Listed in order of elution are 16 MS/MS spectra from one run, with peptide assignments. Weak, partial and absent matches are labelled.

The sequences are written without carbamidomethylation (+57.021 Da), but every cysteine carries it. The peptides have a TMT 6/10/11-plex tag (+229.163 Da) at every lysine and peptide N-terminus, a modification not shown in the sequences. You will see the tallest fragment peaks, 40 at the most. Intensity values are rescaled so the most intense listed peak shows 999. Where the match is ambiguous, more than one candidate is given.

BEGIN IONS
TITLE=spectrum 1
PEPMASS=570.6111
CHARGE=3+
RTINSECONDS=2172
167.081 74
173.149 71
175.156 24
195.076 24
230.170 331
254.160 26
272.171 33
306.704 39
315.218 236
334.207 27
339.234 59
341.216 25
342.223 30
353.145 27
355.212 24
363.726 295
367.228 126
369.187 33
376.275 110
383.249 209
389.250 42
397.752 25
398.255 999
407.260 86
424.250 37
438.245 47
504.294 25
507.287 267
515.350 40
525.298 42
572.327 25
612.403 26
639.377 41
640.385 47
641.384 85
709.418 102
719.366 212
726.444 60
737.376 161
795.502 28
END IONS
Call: HGT[Phospho]PDPS[Phospho]PRK
How sure: 99%
PTMs: phosphorylation on T3 and phosphorylation on S7; Monoisotopic mass: 1708.8105 Da; Matched intensity: 62%; Residues whose order the peaks leave open: T3-S7, P8-R9
Fragment annotation: 230.17: whole tag, 254.16: int(PR), 306.70: y3-NH3++, 315.22: y3++, 339.23: a1, 367.23: b1, 376.28: y1, 398.26: y5-H3PO4++, 424.25: b2, 438.25: y5-H2O++, 504.29: y7-H3PO4++, 507.29: b3-H3PO4, 515.35: y2-NH3, 612.40: y3-NH3, 719.37: b5-H3PO4, 795.50: y5-H3PO4

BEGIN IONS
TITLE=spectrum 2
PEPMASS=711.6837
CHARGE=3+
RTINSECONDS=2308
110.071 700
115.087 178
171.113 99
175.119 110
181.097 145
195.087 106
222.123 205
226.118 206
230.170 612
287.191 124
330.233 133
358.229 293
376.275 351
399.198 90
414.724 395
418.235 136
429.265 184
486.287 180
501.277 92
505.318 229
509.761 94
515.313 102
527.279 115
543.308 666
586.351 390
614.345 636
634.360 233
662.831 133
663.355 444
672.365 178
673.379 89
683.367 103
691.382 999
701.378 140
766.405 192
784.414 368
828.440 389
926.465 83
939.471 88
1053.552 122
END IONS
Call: GAAGGAST[Phospho]PTPQHGEEK
How sure: 75%
Other possibilities: GAAGGASTPT[Phospho]PQHGEEK (prob. 20%)
Positional isomers that this scan does not fully resolve.
Fragment annotation (best match): 110.07: immonium H, 195.09: int(HG), 226.12: int(PQ), 230.17: whole tag, 287.19: b1, 330.23: a2, 358.23: b2, 376.28: y1, 414.72: y5++, 429.27: b3, 486.29: b4, 505.32: y2, 515.31: a5, 527.28: y7++, 543.31: b5, 586.35: a6, 614.35: b6, 634.36: y3, 673.38: a7, 683.37: b7-H2O, 691.38: y4, 701.38: b7, 784.41: b8-H3PO4, 828.44: y5, 939.47: y6-NH3, 1053.55: y7

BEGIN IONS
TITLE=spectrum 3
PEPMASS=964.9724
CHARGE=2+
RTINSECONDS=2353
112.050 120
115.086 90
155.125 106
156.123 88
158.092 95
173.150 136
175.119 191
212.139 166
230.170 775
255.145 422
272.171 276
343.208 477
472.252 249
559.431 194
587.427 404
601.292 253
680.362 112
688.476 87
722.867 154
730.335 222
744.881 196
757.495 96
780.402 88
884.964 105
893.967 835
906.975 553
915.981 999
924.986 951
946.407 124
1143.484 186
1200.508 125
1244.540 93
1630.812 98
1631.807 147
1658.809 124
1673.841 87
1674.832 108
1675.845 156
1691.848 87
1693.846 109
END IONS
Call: KTS[Phospho]QSEEEEAPR
How sure: 95%
PTMs: phosphorylation on S3; Monoisotopic mass: 1927.9294 Da; Matched intensity: 56%; Residues whose order the peaks leave open: S3-Q4, S5-E6
Fragment annotation: 158.09: y1-NH3, 175.12: y1, 230.17: whole tag, 255.15: y2-NH3, 272.17: y2, 343.21: y3, 472.25: y4, 559.43: a1, 587.43: b1, 601.29: y5, 680.36: b8-H3PO4++, 688.48: b2, 730.34: y6, 744.88: b9-H3PO4++, 757.50: b3-H3PO4, 780.40: b10-H3PO4++, 915.98: p-H3PO4++, 946.41: y8, 1143.48: y10-H3PO4, 1244.54: y11-H3PO4

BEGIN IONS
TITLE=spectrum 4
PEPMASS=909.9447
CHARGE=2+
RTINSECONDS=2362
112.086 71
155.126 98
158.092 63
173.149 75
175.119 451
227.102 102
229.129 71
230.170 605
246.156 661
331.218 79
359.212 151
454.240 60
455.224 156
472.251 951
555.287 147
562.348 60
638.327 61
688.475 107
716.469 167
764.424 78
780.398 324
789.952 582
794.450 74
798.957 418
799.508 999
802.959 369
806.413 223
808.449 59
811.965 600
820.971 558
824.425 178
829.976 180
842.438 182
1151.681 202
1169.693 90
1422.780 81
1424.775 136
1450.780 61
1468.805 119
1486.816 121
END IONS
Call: EKT[Phospho]PATT[Phospho]PEAR
How sure: 98%
PTMs: phosphorylation on T3 and phosphorylation on T7; Monoisotopic mass: 1817.8731 Da; Matched intensity: 51%; Residues whose order the peaks leave open: T3-T7, P8-E9
Fragment annotation: 112.09: immonium R-NH3, 158.09: y1-NH3, 175.12: y1, 227.10: int(PE), 229.13: y2-NH3, 230.17: whole tag, 246.16: y2, 331.22: a1, 359.21: b1, 454.24: y4-H2O, 455.22: y4-NH3, 472.25: y4, 555.29: y5-H3PO4, 688.48: a2, 716.47: b2, 799.51: b3-H3PO4, 824.43: y8-H3PO4

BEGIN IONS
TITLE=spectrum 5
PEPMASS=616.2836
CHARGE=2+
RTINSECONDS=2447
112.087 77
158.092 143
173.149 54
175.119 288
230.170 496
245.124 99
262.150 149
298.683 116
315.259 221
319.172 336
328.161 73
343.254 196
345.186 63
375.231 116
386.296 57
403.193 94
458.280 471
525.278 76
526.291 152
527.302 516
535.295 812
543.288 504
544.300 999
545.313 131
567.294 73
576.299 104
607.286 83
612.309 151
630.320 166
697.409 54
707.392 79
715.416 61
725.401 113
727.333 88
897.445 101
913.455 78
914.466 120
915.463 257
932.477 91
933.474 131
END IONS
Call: LDS[Phospho]PTM[Oxidation]SR
How sure: 95%
Other possibilities: LDSPT[Phospho]M[Oxidation]SR (prob. 5%)
Positional isomers that this scan does not fully resolve.
PTMs: phosphorylation on S3 and oxidation on M6; Monoisotopic mass: 1230.5518 Da; Matched intensity: 44%; Residues whose order the peaks leave open: P4-M6
Fragment annotation (best match): 112.09: immonium R-NH3, 158.09: y1-NH3, 175.12: y1, 230.17: whole tag, 245.12: y2-NH3, 262.15: y2, 315.26: a1, 343.25: b1, 345.19: y3-CH4SO, 458.28: b2, 527.30: b3-H3PO4, 543.29: y5-CH4SO, 567.29: p-H3PO4++, 607.29: y5, 725.40: b5-H3PO4

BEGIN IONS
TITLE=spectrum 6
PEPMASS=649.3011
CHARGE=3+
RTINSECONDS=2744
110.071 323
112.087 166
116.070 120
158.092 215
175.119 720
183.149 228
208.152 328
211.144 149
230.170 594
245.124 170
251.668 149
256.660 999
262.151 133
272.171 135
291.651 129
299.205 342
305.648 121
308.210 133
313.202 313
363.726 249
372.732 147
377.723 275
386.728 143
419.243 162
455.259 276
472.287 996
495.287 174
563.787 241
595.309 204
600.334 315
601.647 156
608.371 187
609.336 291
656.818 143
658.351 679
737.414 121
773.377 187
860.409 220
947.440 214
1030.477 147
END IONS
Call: RGS[Phospho]LEM[Oxidation]SSDGEPLSR
How sure: 99%
PTMs: phosphorylation on S3 and oxidation on M6; Monoisotopic mass: 1944.8815 Da; Matched intensity: 62%; Residues whose order the peaks leave open: R1-S3, L4-M6, G10-E11, P12-L13
Fragment annotation: 112.09: immonium R-NH3, 158.09: y1-NH3, 175.12: y1, 183.15: int(PL-CO), 211.14: int(PL), 230.17: whole tag, 245.12: y2-NH3, 256.66: b3-H3PO4++, 262.15: y2, 305.65: b3++, 313.20: b4-H3PO4++, 377.72: b5-H3PO4++, 455.26: y4-NH3, 472.29: y4, 658.35: y6, 773.38: y7, 860.41: y8, 947.44: y9, 1030.48: y10-CH4SO

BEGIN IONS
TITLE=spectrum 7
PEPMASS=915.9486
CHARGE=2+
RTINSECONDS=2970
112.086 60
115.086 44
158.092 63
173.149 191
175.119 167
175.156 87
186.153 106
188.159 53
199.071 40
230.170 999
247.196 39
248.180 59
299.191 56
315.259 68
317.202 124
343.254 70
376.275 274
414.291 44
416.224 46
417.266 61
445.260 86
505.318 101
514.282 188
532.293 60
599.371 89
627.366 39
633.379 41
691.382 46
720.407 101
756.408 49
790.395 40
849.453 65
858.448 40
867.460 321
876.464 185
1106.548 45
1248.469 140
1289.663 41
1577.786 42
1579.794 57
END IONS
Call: SQS[Phospho]IEQESQEK
How sure: 99%
PTMs: phosphorylation on S3; Monoisotopic mass: 1829.8814 Da; Matched intensity: 50%; Residues whose order the peaks leave open: S3-I4, E5-Q6
Fragment annotation: 230.17: whole tag, 317.20: b1, 376.28: y1, 416.22: y5-H2O++, 417.27: a2, 445.26: b2, 505.32: y2, 514.28: b3-H3PO4, 627.37: b4-H3PO4, 633.38: y3, 720.41: y4, 756.41: b5-H3PO4, 849.45: y5, 1106.55: y7

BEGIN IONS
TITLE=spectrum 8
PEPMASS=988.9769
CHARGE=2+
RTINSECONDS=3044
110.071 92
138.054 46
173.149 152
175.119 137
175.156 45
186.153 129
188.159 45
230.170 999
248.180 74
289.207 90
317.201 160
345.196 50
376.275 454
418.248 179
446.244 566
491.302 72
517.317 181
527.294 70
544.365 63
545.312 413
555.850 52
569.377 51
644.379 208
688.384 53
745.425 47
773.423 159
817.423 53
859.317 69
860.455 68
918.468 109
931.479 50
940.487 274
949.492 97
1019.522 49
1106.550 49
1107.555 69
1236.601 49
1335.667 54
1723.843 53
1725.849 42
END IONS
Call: SEVVESTTES[Phospho]QDK
How sure: 95%
PTMs: phosphorylation on S10; Monoisotopic mass: 1975.9393 Da; Matched intensity: 69%; Residues whose order the peaks leave open: T7-Q11
Fragment annotation: 230.17: whole tag, 289.21: a1, 317.20: b1, 376.28: y1, 418.25: a2, 446.24: b2, 491.30: y2, 517.32: a3, 545.31: b3, 644.38: b4, 688.38: y4-H3PO4, 745.43: a5, 773.42: b5, 817.42: y5-H3PO4, 860.46: b6, 918.47: y6-H3PO4, 1019.52: y7-H3PO4, 1106.55: y8-H3PO4

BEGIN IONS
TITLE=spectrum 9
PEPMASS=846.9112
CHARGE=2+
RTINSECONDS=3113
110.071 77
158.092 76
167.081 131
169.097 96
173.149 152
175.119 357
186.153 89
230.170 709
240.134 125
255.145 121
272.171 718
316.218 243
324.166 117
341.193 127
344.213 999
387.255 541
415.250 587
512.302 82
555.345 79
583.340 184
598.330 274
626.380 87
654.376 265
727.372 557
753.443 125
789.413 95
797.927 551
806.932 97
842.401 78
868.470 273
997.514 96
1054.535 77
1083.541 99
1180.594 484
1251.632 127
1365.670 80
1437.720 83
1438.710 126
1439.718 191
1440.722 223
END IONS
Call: NAPAAVDEGSIS[Phospho]PR
How sure: 98%
PTMs: phosphorylation on S12; Monoisotopic mass: 1691.8083 Da; Matched intensity: 85%; Residues whose order the peaks leave open: S10-S12
Fragment annotation: 158.09: y1-NH3, 169.10: int(AP), 175.12: y1, 230.17: whole tag, 240.13: int(APA), 255.15: y2-NH3, 272.17: y2, 316.22: a1, 341.19: y3-H3PO4, 344.21: b1, 387.26: a2, 415.25: b2, 512.30: b3, 555.35: a4, 583.34: b4, 598.33: y6-H3PO4, 626.38: a5, 654.38: b5, 727.37: y7-H3PO4, 753.44: b6, 797.93: p-H3PO4++, 842.40: y8-H3PO4, 868.47: b7, 997.51: b8, 1054.54: b9, 1083.54: y11-H3PO4, 1180.59: y12-H3PO4, 1251.63: y13-H3PO4

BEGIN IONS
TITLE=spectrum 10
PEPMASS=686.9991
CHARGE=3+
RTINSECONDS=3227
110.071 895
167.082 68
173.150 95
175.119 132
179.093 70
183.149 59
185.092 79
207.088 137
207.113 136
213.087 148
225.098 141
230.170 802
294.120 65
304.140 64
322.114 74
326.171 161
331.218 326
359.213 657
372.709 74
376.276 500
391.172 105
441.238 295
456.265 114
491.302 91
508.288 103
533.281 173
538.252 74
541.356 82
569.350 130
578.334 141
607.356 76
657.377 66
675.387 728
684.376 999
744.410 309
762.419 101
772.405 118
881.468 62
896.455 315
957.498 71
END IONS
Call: EPLDPDPSHS[Phospho]PSDK
How sure: 98%
PTMs: phosphorylation on S10; Monoisotopic mass: 2057.9713 Da; Matched intensity: 86%; Residues whose order the peaks leave open: P5-D6, P7-S10
Fragment annotation: 110.07: immonium H, 167.08: int(PS-H2O), 185.09: int(PS), 207.09: int(SH-H2O), 213.09: int(DP), 225.10: int(SH), 230.17: whole tag, 326.17: int(PLD), 331.22: a1, 359.21: b1, 372.71: y5-H3PO4++, 376.28: y1, 441.24: y6-H3PO4++, 456.27: b2, 491.30: y2, 533.28: y8-H3PO4++, 538.25: int(PLDPD), 541.36: a3, 569.35: b3, 578.33: y3, 657.38: y4-H2O, 675.39: y4, 684.38: b4, 744.41: y5-H3PO4, 881.47: y6-H3PO4, 896.46: b6

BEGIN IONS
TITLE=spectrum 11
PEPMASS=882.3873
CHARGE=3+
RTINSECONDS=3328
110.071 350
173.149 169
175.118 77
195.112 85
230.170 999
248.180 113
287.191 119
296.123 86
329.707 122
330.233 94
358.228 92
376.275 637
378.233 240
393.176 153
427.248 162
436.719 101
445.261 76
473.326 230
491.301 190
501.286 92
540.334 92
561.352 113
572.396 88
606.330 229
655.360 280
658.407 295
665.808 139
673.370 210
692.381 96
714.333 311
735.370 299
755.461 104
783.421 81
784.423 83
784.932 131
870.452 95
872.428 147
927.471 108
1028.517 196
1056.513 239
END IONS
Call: GAS[Phospho]LDAGSGEPPM[Oxidation]DYHEDDK
How sure: 55%
Other possibilities: GASLDAGS[Phospho]GEPPM[Oxidation]DYHEDDK (prob. 45%)
Positional isomers that this scan does not fully resolve.
Fragment annotation (best match): 110.07: immonium H, 195.11: int(PP), 230.17: whole tag, 287.19: b1, 330.23: a2, 358.23: b2, 376.28: y1, 427.25: b3-H3PO4, 436.72: y5++, 491.30: y2, 540.33: b4-H3PO4, 606.33: y3, 655.36: b5-H3PO4, 735.37: y4, 783.42: b7-H3PO4, 870.45: b8-H3PO4, 872.43: y5, 927.47: b9-H3PO4, 1056.51: b10-H3PO4

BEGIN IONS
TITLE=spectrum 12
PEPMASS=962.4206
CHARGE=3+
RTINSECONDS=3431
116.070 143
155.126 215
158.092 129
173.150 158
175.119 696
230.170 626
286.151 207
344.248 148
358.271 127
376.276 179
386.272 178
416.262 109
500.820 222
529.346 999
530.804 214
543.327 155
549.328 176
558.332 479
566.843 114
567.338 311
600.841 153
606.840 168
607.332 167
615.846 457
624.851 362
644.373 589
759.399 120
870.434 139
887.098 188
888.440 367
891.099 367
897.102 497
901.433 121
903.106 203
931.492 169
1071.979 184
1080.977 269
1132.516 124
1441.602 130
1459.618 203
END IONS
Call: RKTSS[Phospho]DDES[Phospho]EEDEDDLLQR
How sure: 60%
Other possibilities: RKT[Phospho]SSDDES[Phospho]EEDEDDLLQR (prob. 20%); RKTS[Phospho]SDDES[Phospho]EEDEDDLLQR (prob. 20%)
Positional isomers that this scan does not fully resolve.
Fragment annotation (best match): 158.09: y1-NH3, 175.12: y1, 230.17: whole tag, 286.15: y2-NH3, 386.27: b1, 416.26: y3, 500.82: b5-H3PO4++, 529.35: y4, 558.33: b6-H3PO4++, 615.85: b7-H3PO4++, 644.37: y5, 759.40: y6, 870.43: y7-H2O, 888.44: y7, 1132.52: y9, 1459.62: y12-H3PO4

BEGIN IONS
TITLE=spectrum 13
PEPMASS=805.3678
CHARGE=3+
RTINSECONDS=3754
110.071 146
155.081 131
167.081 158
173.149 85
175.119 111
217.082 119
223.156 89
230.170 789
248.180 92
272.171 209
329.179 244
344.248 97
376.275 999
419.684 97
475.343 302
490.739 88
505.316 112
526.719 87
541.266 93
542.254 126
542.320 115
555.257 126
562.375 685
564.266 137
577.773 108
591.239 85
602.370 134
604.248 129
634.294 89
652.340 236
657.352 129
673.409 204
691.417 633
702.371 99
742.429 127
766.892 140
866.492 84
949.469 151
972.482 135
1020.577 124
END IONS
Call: RSS[Phospho]DT[Phospho]SGNEASEIESVK
How sure: 50%
Other possibilities: RS[Phospho]SDT[Phospho]SGNEASEIESVK (prob. 40%); RSS[Phospho]DTS[Phospho]GNEASEIESVK (prob. 5%)
Positional isomers that this scan does not fully resolve.
Fragment annotation (best match): 217.08: int(SE), 230.17: whole tag, 329.18: b4-H3PO4++, 376.28: y1, 419.68: b5-H3PO4++, 475.34: y2, 542.32: b3-H3PO4, 562.38: y3, 657.35: b4-H3PO4, 673.41: y4-H2O, 691.42: y4, 1020.58: y7

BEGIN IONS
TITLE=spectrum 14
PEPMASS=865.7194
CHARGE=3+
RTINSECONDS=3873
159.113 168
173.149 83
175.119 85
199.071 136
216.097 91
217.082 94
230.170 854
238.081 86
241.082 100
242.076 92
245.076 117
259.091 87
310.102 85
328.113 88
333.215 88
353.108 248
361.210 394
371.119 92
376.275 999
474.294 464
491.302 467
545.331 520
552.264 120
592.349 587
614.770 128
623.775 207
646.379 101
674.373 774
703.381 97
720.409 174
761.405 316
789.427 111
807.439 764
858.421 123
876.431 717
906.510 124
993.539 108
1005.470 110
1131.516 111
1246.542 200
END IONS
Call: MLAESDES[Phospho]GDEESVSQTDK
How sure: 99%
PTMs: phosphorylation on S8; Monoisotopic mass: 2594.1348 Da; Matched intensity: 86%; Residues whose order the peaks leave open: S8-E12
Fragment annotation: 199.07: int(ES-H2O), 216.10: int(SQ), 217.08: int(ES), 230.17: whole tag, 241.08: int(EE-H2O), 245.08: int(DE), 259.09: int(EE), 333.22: a1, 361.21: b1, 376.28: y1, 474.29: b2, 491.30: y2, 545.33: b3, 592.35: y3, 646.38: a4, 674.37: b4, 703.38: y4-NH3, 720.41: y4, 761.41: b5, 789.43: y5-H2O, 807.44: y5, 858.42: b6-H2O, 876.43: b6, 906.51: y6, 993.54: y7, 1005.47: b7, 1131.52: b9-H3PO4, 1246.54: b10-H3PO4

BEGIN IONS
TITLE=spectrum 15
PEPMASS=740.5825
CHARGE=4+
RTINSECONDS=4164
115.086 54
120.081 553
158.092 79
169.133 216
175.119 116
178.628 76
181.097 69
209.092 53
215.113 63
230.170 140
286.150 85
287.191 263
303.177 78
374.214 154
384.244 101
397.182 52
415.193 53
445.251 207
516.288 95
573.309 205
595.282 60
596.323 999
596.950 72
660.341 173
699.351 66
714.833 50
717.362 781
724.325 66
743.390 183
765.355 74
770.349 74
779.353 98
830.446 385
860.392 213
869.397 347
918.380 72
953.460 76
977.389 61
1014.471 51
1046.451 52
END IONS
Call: GPPDFS[Phospho]SDEEREPT[Phospho]PVLGSGAAAAGR
How sure: 50%
Other possibilities: GPPDFSS[Phospho]DEEREPT[Phospho]PVLGSGAAAAGR (prob. 45%)
Positional isomers that this scan does not fully resolve.
Fragment annotation (best match): 120.08: immonium F, 158.09: y1-NH3, 175.12: y1, 215.11: y2-NH3, 230.17: whole tag, 286.15: y3-NH3, 287.19: b1, 303.18: y3, 374.21: y4, 384.24: b2, 397.18: int(EER-H2O), 415.19: int(EER), 445.25: y5, 516.29: y6, 573.31: y7, 596.32: b4, 660.34: y8, 699.35: y9-H2O, 714.83: b11-H3PO4++, 717.36: y9, 743.39: b5, 779.35: b12-H3PO4++, 830.45: y10, 918.38: b14-H3PO4++, 1014.47: b8-H3PO4

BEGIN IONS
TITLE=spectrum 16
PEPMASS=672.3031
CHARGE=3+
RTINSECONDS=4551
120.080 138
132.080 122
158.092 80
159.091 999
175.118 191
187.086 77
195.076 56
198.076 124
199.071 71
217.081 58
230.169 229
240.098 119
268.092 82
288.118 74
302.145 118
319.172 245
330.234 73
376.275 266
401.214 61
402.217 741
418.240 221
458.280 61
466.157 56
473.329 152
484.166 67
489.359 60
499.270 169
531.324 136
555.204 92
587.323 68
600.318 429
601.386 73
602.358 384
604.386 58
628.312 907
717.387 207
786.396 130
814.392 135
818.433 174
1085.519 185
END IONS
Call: GDPEWSS[Phospho]ETDALVGSR
How sure: 55%
Other possibilities: GDPEWS[Phospho]SETDALVGSR (prob. 40%)
Positional isomers that this scan does not fully resolve.
Fragment annotation (best match): 158.09: y1-NH3, 159.09: immonium W, 175.12: y1, 199.07: int(TD-H2O), 217.08: int(TD), 230.17: whole tag, 288.12: int(TDA), 302.15: y3-NH3, 319.17: y3, 401.21: y4-NH3, 402.22: b2, 418.24: y4, 499.27: b3, 531.32: y5, 600.32: a4, 602.36: y6, 628.31: b4, 717.39: y7, 786.40: a5, 814.39: b5, 818.43: y8

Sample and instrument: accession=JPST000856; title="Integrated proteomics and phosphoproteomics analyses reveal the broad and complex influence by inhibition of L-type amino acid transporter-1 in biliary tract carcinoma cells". The sample is from Homo sapiens. Experimental condition: strain: HuCCT1; material: biliary tract cancer cells; extract: IMAC phosphopeptide enrichment. Digestion enzyme: trypsin. Data were collected on Q Exactive.